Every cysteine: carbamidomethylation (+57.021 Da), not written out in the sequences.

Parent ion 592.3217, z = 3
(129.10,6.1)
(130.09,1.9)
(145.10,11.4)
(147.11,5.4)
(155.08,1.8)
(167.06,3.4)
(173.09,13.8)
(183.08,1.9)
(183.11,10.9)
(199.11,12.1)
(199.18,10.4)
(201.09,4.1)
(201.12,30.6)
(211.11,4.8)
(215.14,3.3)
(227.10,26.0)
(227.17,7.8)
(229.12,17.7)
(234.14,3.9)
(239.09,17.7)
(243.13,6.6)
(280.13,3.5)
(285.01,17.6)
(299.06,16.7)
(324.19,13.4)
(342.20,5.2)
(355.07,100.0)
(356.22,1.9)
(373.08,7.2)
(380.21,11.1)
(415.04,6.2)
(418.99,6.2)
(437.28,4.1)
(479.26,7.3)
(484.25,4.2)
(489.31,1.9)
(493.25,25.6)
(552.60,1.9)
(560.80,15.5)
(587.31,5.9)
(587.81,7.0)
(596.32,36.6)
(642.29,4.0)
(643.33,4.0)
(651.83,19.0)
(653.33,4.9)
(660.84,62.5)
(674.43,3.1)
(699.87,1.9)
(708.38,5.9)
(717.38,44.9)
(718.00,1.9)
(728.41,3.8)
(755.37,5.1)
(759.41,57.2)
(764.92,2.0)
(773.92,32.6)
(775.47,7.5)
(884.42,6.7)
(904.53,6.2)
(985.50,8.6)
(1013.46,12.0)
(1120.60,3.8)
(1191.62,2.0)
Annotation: 147.11 [y1 +K], 234.14 [y2 +S], 489.31 [y4 +RV], 674.43 [y6 +GK], 775.47 [y7 +T], 1120.60 [y10 +SEE], 560.80 [y10^2], 1191.62 [y11 +A], 596.32 [y11^2], 660.84 [y12^2 +E], 717.38 [y13^2 +L], 773.92 [y14^2 +L], 229.12 [b2 +EV], 342.20 [b3 +L], 129.10 [y1-H2O], 130.09 [y1-NH3], 587.31 [y11-H2O^2], 587.81 [y11-NH3^2], 651.83 [y12-H2O^2], 708.38 [y13-H2O^2], 764.92 [y14-H2O^2], 211.11 [b2-H2O], 324.19 [b3-H2O], 437.28 [b4-H2O], 201.12 [a2], 173.09 [int EA-CO], 183.08 [int EA-H2O], 199.18 [int LL-CO], 201.09 [int EA], 215.14 [int LE-CO], 227.17 [int LL], 243.13 [int LE], 356.22 [int LLE]
Match: EVLLEASEETGKRVSK (confidence 99%)
Modifications: none; Elemental formula: C75H131N21O28; Monoisotopic mass: 1773.9472 Da; Mass error: -2.2 ppm; Protein's organism: Homo sapiens

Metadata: Species of origin: Homo sapiens. The proteins underwent trypsin digestion. The experiment used HCD for fragmentation.